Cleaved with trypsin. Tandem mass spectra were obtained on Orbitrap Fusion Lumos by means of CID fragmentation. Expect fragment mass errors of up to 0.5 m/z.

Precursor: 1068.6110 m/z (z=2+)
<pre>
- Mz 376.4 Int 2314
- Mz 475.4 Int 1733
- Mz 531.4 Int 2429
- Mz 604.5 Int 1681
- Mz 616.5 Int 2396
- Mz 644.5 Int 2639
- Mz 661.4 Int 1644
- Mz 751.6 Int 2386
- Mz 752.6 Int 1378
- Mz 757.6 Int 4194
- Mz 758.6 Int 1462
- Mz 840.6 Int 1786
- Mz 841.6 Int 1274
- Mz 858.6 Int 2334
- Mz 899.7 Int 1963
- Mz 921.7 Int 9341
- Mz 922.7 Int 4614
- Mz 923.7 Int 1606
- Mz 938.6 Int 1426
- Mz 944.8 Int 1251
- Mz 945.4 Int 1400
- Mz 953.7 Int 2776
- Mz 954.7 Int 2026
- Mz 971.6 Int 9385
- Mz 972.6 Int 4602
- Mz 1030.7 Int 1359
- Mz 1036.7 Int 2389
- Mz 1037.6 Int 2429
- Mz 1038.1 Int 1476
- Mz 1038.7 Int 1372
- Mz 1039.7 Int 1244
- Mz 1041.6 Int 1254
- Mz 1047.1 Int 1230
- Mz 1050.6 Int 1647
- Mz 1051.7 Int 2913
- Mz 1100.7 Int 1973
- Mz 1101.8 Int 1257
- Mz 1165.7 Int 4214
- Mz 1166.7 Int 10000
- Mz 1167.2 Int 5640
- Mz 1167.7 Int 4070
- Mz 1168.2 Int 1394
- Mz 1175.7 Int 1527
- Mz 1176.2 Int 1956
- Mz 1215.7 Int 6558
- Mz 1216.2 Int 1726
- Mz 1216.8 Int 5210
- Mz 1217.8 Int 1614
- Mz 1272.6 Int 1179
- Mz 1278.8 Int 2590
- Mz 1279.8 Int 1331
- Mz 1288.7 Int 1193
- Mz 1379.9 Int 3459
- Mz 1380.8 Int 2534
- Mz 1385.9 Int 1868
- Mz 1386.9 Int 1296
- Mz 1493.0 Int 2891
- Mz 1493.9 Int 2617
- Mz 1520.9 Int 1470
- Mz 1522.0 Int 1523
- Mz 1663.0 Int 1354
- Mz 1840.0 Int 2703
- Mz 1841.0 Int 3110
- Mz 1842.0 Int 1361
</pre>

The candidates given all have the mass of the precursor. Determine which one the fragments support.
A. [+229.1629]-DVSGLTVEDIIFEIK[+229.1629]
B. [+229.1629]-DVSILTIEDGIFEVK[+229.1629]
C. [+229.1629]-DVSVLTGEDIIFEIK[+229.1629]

[+229.1629]-DVSILTIEDGIFEVK[+229.1629], option B.

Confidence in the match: 99%
Annotation: 376.4 y1 +K[+229.1629], 475.4 y2 +V, 604.5 y3 +E, 751.6 y4 +F, 921.7 y6 +GI, 1036.7 y7 +D, 1165.7 y8 +E, 1278.8 y9 +I, 1379.9 y10 +T, 1493.0 y11 +L, 531.4 b3 +[+229.1629]-DVS, 644.5 b4 +I, 757.6 b5 +L, 858.6 b6 +T, 971.6 b7 +I, 1100.7 b8 +E, 1215.7 b9 +D, 1385.9 b11 +GI, 840.6 b6-H2O, 953.7 b7-H2O, 616.5 a4, 752.6 y4 M+1, 758.6 b5 M+1, 922.7 y6 M+1, 954.7 b7-H2O M+1, 972.6 b7 M+1, 1101.8 b8 M+1, 1279.8 y9 M+1, 1380.8 y10 M+1, 1386.9 b11 M+1, 1493.9 y11 M+1